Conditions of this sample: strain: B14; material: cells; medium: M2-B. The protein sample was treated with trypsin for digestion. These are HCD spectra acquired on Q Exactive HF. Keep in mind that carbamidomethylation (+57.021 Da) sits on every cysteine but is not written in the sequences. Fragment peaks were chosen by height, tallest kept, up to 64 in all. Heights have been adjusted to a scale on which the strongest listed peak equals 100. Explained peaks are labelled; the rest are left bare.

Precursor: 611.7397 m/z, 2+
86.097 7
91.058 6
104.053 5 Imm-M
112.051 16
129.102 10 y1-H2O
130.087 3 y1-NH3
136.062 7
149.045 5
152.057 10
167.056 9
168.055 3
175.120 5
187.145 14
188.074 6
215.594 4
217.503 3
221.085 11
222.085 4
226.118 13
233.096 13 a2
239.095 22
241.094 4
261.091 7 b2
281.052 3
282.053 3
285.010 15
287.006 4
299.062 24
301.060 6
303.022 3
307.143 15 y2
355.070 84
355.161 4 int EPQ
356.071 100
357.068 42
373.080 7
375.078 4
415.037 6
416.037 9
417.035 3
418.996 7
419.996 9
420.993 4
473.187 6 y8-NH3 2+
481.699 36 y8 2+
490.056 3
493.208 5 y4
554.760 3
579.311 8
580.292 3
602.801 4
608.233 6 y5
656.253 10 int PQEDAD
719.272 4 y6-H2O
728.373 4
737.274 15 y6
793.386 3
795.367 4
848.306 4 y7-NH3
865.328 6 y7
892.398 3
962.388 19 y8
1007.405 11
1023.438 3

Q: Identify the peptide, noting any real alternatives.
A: MEPQEDADCK [99%]

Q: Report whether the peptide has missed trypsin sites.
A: Zero missed sites.

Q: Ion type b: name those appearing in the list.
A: b2.

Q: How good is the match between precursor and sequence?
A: m/z (calc) = 611.7394; error = +0.5 ppm.